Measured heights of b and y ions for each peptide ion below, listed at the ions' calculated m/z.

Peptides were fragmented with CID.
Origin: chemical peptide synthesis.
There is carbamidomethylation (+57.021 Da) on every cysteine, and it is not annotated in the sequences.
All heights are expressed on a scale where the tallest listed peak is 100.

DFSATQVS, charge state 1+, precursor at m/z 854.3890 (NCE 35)
333.1768	1	y3
434.2245	2	y4
522.2195	4	b5
592.2937	3	y6
650.2780	18	b6
749.3464	100	b7

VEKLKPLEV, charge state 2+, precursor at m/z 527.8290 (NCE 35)
229.1183	26	b2
247.1288	6	y2
357.2133	11	b3
404.7682	17	b7^2+
413.7735	71	y7^2+
457.2657	41	y4
469.2895	100	b8^2+
470.2973	33	b4
478.2948	48	y8^2+
585.3607	27	y5
598.3923	15	b5
695.4450	2	b6
698.4447	39	y6
808.5291	21	b7
826.5397	41	y7
937.5717	9	b8
955.5823	3	y8

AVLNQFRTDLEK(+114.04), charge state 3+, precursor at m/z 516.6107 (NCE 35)
171.1128	4	b2
261.1557	4	y1
284.1969	1	b3
390.1983	1	y2
438.2327	2	y6^2+
503.2824	2	y3
575.7962	2	y8^2+
579.8170	2	b10^2+
632.8177	13	y9^2+
644.3383	2	b11^2+
673.3668	2	b6
689.3597	100	y10^2+
719.3570	1	y5
738.8939	1	y11^2+

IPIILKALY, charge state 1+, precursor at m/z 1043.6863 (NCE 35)
324.2282	5	b3
437.3122	14	b4
494.2973	5	y4
550.3963	11	b5
607.3813	4	y5
678.4913	17	b6
720.4655	3	y6
749.5284	45	b7
862.6124	100	b8

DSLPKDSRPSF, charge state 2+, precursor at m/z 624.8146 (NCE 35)
316.1503	1	b3
350.1711	6	y3
418.7167	7	y7^2+
450.2327	1	b8^2+
467.2431	100	y8^2+
506.2722	2	y4
523.7851	14	y9^2+
541.2980	2	b5
542.2751	3	b10^2+
567.3011	26	y10^2+
593.3042	34	y5
656.3250	16	b6
708.3311	19	y6
836.4261	6	y7
899.4581	5	b8
933.4789	31	y8

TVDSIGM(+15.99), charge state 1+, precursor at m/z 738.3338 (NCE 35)
223.0747	9	y2
316.1503	11	b3
336.1588	18	y3
403.1823	12	b4
423.1908	23	y4
516.2664	100	b5
538.2177	29	y5
573.2878	41	b6
637.2861	1	y6